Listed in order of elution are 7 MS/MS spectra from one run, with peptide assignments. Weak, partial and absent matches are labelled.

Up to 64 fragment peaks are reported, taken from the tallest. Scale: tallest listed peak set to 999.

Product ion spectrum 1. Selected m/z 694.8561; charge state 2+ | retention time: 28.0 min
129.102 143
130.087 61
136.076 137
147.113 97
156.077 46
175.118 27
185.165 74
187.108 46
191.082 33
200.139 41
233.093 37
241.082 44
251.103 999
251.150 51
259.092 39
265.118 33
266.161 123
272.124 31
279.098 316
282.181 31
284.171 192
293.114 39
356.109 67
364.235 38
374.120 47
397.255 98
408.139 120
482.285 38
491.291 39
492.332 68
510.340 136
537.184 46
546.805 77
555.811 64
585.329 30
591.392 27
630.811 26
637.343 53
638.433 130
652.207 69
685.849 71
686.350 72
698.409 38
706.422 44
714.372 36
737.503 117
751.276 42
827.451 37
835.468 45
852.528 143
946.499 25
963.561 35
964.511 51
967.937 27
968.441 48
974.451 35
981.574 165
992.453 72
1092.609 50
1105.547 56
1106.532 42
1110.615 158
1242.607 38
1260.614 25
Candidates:
1) N[Deamidated]YEEDVKLLHK (prob. 0.99)
Mass error: -0.5 ppm; From protein: Phakinin (BFSP2, Q13515)
Labelled peaks:
129.102 143 y1-H2O
130.087 61 y1-NH3
136.076 137 imm(Y)
147.113 97 y1
156.077 46 ?
175.118 27 ?
185.165 74 ?
187.108 46 ?
191.082 33 ?
200.139 41 ?
233.093 37 ?
241.082 44 internal EE-H2O
251.103 999 a2
251.150 51 internal LH
259.092 39 internal EE
265.118 33 internal YE-CO
266.161 123 y2-H2O
272.124 31 ?
279.098 316 b2
282.181 31 ?
284.171 192 y2
293.114 39 internal YE
356.109 67 internal EED-H2O
364.235 38 internal LLH
374.120 47 internal EED
397.255 98 y3
408.139 120 b3
482.285 38 y8-H2O++
491.291 39 y8++
492.332 68 y4-H2O
510.340 136 y4
537.184 46 b4
546.805 77 y9-H2O++
555.811 64 y9++
585.329 30 ?
591.392 27 ?
630.811 26 ?
637.343 53 y10++
638.433 130 y5
652.207 69 b5
685.849 71 prec-H2O++
686.350 72 prec-NH3++
698.409 38 ?
706.422 44 ?
714.372 36 ?
737.503 117 y6
751.276 42 b6
827.451 37 ?
835.468 45 ?
852.528 143 y7
946.499 25 ?
963.561 35 y8-H2O
964.511 51 ?
967.937 27 ?
968.441 48 ?
974.451 35 b8-H2O
981.574 165 y8
992.453 72 b8
1092.609 50 y9-H2O
1105.547 56 b9
1106.532 42 ?
1110.615 158 y9
1242.607 38 b10
1260.614 25 ?

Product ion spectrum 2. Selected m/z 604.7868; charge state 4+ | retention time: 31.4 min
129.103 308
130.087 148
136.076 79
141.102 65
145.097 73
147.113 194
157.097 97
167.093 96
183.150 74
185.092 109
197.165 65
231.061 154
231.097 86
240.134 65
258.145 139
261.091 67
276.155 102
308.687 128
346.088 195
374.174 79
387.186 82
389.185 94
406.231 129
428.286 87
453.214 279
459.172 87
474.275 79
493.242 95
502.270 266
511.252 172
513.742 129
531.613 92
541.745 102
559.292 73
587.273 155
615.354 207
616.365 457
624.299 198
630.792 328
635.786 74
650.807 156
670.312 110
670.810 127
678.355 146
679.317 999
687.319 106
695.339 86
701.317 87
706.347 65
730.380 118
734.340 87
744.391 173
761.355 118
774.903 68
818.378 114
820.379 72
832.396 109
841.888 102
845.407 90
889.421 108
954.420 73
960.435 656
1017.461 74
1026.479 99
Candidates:
1) KMEIIDDDVPSFH[Carbamidomethyl]AHGYQEK (prob. 0.40)
2) KMEIIDDDVPSFHAH[Carbamidomethyl]GYQEK (prob. 0.35)
Labelled peaks under the best match:
129.103 308 y1-H2O
130.087 148 y1-NH3
136.076 79 imm(Y)
141.102 65 ?
145.097 73 ?
147.113 194 y1
157.097 97 internal PS-CO
167.093 96 ?
183.150 74 ?
185.092 109 internal PS
197.165 65 ?
231.061 154 internal DD
231.097 86 ?
240.134 65 ?
258.145 139 y2-H2O
261.091 67 internal ME
276.155 102 y2
308.687 128 ?
346.088 195 internal DDD
374.174 79 internal MEI
387.186 82 y3-NH3
389.185 94 b3
406.231 129 ?
428.286 87 ?
453.214 279 y11+++
459.172 87 internal IDDD
474.275 79 a4
493.242 95 ?
502.270 266 b4
511.252 172 ?
513.742 129 y8++
531.613 92 ?
541.745 102 ?
559.292 73 ?
587.273 155 y9++
615.354 207 b5
616.365 457 ?
624.299 198 y5
630.792 328 y10++
635.786 74 ?
650.807 156 ?
670.312 110 y11-H2O++
670.810 127 y11-NH3++
678.355 146 ?
679.317 999 y11++
687.319 106 b12-NH3++
695.339 86 ?
701.317 87 ?
706.347 65 ?
730.380 118 b6
734.340 87 internal PSFH[Carbamidomethyl]AH
744.391 173 ?
761.355 118 y6
774.903 68 ?
818.378 114 ?
820.379 72 ?
832.396 109 y7
841.888 102 ?
845.407 90 b7
889.421 108 ?
954.420 73 ?
960.435 656 b8
1017.461 74 ?
1026.479 99 y8

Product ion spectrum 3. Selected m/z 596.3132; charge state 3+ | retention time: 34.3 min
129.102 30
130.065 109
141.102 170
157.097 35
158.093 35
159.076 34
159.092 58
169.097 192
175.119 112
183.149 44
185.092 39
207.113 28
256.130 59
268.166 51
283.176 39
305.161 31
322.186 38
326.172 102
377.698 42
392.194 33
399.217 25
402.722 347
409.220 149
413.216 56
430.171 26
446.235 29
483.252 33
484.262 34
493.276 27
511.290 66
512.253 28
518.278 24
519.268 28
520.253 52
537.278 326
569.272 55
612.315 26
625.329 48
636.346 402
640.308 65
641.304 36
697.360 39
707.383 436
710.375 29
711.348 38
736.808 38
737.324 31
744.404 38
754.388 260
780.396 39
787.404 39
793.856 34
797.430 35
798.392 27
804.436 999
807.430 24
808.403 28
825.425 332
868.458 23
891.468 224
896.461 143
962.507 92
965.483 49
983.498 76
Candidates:
1) [Carbamidomethyl]-KPIDWGAASPAVQSFR (prob. 0.65)
Labelled peaks:
129.102 30 ?
130.065 109 ?
141.102 170 internal PA-CO
157.097 35 internal SP-CO
158.093 35 y1-NH3
159.076 34 internal AS
159.092 58 imm(W)
169.097 192 internal PA
175.119 112 y1
183.149 44 ?
185.092 39 internal SP
207.113 28 ?
256.130 59 internal ASP
268.166 51 internal PAV
283.176 39 b2
305.161 31 y2-NH3
322.186 38 y2
326.172 102 internal PID
377.698 42 b6++
392.194 33 y3-NH3
399.217 25 ?
402.722 347 y7++
409.220 149 y3
413.216 56 b7++
430.171 26 internal DWGA
446.235 29 y8++
483.252 33 ?
484.262 34 ?
493.276 27 b4-H2O
511.290 66 b4
512.253 28 internal PIDW
518.278 24 ?
519.268 28 y4-H2O
520.253 52 y4-NH3
537.278 326 y4
569.272 55 internal PIDWG
612.315 26 ?
625.329 48 ?
636.346 402 y5
640.308 65 internal PIDWGA
641.304 36 ?
697.360 39 b5
707.383 436 y6
710.375 29 ?
711.348 38 ?
736.808 38 ?
737.324 31 ?
744.404 38 ?
754.388 260 b6
780.396 39 ?
787.404 39 y7-NH3
793.856 34 ?
797.430 35 a7
798.392 27 b15-NH3++
804.436 999 y7
807.430 24 ?
808.403 28 b7-NH3
825.425 332 b7
868.458 23 ?
891.468 224 y8
896.461 143 b8
962.507 92 y9
965.483 49 b9-H2O
983.498 76 b9

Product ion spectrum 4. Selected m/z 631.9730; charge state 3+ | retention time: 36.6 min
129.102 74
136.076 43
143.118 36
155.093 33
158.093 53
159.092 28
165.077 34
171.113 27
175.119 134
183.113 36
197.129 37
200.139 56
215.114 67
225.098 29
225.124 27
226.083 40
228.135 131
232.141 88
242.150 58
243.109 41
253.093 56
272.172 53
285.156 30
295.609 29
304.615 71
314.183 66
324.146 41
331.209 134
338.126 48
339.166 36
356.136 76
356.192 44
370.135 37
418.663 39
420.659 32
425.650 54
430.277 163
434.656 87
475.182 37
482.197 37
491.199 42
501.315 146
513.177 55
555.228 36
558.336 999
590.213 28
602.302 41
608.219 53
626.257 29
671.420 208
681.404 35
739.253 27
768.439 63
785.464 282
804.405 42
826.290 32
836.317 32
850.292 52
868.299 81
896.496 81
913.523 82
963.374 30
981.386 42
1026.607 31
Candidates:
1) HW[Dioxidation]HDMELQNLGAVVGR (prob. 0.85)
Mass error: +1.1 ppm; From protein: Phakinin (BFSP2, Q13515)
Labelled peaks:
129.102 74 ?
136.076 43 ?
143.118 36 internal LG-CO
155.093 33 ?
158.093 53 y1-NH3
159.092 28 imm(W)
165.077 34 ?
171.113 27 internal LG
175.119 134 y1
183.113 36 ?
197.129 37 ?
200.139 56 internal NL-CO
215.114 67 y2-NH3
225.098 29 internal HD-CO
225.124 27 ?
226.083 40 ?
228.135 131 internal NL
232.141 88 y2
242.150 58 internal LQ
243.109 41 internal QN
253.093 56 internal HD
272.172 53 ?
285.156 30 internal NLG
295.609 29 b4-H2O++
304.615 71 b4++
314.183 66 y3-NH3
324.146 41 ?
331.209 134 y3
338.126 48 b2-H2O
339.166 36 ?
356.136 76 b2
356.192 44 internal LQN
370.135 37 b5++
418.663 39 ?
420.659 32 ?
425.650 54 b6-H2O++
430.277 163 y4
434.656 87 b6++
475.182 37 b3-H2O
482.197 37 b7-H2O++
491.199 42 b7++
501.315 146 y5
513.177 55 internal HDME
555.228 36 b8++
558.336 999 y6
590.213 28 b4-H2O
602.302 41 ?
608.219 53 b4
626.257 29 ?
671.420 208 y7
681.404 35 ?
739.253 27 ?
768.439 63 y8-NH3
785.464 282 y8
804.405 42 ?
826.290 32 ?
836.317 32 ?
850.292 52 b6-H2O
868.299 81 b6
896.496 81 y9-NH3
913.523 82 y9
963.374 30 b7-H2O
981.386 42 b7
1026.607 31 y10

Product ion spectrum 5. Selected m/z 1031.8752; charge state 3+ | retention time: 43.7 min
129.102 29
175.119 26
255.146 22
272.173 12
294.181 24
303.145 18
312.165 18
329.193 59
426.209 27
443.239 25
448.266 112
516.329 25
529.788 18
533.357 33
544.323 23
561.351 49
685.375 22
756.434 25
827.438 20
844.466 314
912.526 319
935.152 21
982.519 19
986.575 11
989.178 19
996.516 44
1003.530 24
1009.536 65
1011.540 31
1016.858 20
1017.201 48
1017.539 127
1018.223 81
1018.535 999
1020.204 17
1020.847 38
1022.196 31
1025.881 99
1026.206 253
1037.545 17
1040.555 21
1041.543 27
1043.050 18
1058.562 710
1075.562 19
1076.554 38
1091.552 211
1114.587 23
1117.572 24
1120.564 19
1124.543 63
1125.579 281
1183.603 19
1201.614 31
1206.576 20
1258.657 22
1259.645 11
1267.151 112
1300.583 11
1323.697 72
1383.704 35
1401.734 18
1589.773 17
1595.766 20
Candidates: no reliable match

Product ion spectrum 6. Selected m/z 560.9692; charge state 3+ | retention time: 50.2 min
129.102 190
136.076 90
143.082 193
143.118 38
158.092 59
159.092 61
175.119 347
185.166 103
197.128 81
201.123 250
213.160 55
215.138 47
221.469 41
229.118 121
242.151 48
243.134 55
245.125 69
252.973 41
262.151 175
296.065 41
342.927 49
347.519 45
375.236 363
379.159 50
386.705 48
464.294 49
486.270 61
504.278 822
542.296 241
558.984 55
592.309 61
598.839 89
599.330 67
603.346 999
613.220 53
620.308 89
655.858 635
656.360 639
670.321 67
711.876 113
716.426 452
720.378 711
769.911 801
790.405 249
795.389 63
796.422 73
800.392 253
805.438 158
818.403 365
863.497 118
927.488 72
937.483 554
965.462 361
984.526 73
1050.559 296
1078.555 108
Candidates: no reliable match

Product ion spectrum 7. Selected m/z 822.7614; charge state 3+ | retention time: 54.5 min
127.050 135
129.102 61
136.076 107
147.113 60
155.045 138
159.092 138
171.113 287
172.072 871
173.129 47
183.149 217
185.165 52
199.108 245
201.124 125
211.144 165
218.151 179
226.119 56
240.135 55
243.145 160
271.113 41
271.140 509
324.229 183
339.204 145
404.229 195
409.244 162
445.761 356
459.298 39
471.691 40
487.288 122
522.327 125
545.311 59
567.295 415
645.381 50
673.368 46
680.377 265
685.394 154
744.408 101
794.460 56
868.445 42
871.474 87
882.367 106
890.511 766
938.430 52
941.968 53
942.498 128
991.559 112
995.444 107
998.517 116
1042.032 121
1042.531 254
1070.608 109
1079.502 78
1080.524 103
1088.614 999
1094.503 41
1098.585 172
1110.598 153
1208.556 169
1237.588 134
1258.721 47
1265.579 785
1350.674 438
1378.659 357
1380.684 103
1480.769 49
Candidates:
1) GNVLSLEC[Carbamidomethyl]IAEGLPTPIIYWAK and a sodium ion in place of a proton (+21.982 Da), position not fixed by the fragments (prob. 0.90)
From protein: Neuronal cell adhesion molecule (NRCAM, Q92823)
Labelled peaks:
127.050 135 ?
129.102 61 y1-H2O
136.076 107 imm(Y)
147.113 60 y1
155.045 138 b2-NH3
159.092 138 imm(W)
171.113 287 internal GL
172.072 871 b2
173.129 47 ?
183.149 217 internal LP-CO
185.165 52 ?
199.108 245 internal PT
201.124 125 y2-NH3
211.144 165 internal LP
218.151 179 y2
226.119 56 ?
240.135 55 ?
243.145 160 a3
271.113 41 ?
271.140 509 b3
324.229 183 internal PII
339.204 145 ?
404.229 195 y3
409.244 162 internal LPTP
445.761 356 y7++
459.298 39 ?
471.691 40 ?
487.288 122 internal PIIY
522.327 125 internal PTPII
545.311 59 ?
567.295 415 y4
645.381 50 ?
673.368 46 internal PIIYW
680.377 265 y5
685.394 154 internal PTPIIY
744.408 101 internal PIIYWA
794.460 56 ?
868.445 42 y15-H2O++
871.474 87 ?
882.367 106 ?
890.511 766 y7
938.430 52 ?
941.968 53 y16++
942.498 128 ?
991.559 112 y8
995.444 107 ?
998.517 116 y17++
1042.032 121 y18++
1042.531 254 y18++ iso1
1070.608 109 y9-H2O
1079.502 78 ?
1080.524 103 ?
1088.614 999 y9
1094.503 41 ?
1098.585 172 ?
1110.598 153 ?
1208.556 169 b11
1237.588 134 a12
1258.721 47 y11
1265.579 785 b12
1350.674 438 a13
1378.659 357 b13
1380.684 103 ?
1480.769 49 y13

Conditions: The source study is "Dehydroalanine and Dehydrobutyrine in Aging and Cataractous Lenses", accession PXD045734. Species of origin: Homo sapiens. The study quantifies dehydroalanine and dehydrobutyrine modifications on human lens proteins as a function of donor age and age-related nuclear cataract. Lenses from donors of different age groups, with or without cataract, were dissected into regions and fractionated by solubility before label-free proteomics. Recorded for this sample: material: lens fiber cells; extract: urea-insoluble fraction. Cleaved with trypsin. Run on Q Exactive, fragmented with HCD.